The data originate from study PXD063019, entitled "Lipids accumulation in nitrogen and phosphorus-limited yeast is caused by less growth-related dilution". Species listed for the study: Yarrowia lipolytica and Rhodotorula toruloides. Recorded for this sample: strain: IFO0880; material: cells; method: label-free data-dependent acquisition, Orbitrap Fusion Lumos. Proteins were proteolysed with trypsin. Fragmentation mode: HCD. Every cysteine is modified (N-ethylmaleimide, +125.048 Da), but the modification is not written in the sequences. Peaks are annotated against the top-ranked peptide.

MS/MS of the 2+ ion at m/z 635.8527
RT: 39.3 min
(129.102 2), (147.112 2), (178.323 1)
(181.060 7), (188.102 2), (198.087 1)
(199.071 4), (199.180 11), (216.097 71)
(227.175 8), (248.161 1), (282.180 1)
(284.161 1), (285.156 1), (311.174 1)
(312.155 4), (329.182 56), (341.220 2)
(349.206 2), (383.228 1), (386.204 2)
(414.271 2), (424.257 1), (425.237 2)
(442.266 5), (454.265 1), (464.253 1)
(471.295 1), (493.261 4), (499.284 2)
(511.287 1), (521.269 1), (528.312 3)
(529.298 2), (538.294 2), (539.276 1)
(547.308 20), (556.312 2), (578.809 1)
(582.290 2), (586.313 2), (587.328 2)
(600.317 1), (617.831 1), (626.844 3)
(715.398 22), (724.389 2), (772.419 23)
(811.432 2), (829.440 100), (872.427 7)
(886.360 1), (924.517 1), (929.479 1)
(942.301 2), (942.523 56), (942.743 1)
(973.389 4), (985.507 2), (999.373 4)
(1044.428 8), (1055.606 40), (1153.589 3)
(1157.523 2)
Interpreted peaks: 147.112 -> y1; 248.161 -> y2; 349.206 -> y3; 547.308 -> y5; 715.398 -> y7; 772.419 -> y8; 829.440 -> y9; 942.523 -> y10; 1055.606 -> y11; 528.312 -> y11 2+; 216.097 -> b2; 329.182 -> b3; 442.266 -> b4; 499.284 -> b5; 556.312 -> b6; 129.102 -> y1-H2O; 529.298 -> y5-H2O; 811.432 -> y9-H2O; 924.517 -> y10-H2O; 198.087 -> b2-H2O; 199.071 -> b2-NH3; 311.174 -> b3-H2O; 312.155 -> b3-NH3; 424.257 -> b4-H2O; 425.237 -> b4-NH3; 538.294 -> b6-H2O; 539.276 -> b6-NH3; 188.102 -> a2; 414.271 -> a4; 471.295 -> a5; 626.844 -> prec-H2O 2+; 199.180 -> LL-CO internal; 227.175 -> LL internal; 341.220 -> LLGG internal
Suggested sequence: SQLLGGPAPTTTK
Match confidence: 99%
Molecular formula: C55H95N15O19 | Calculated monoisotopic mass: 1269.6929 Da | Share of listed intensity explained: 86% | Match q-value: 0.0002 | Residues the ladder does not order: S1-Q2, P7-A8, P9-T10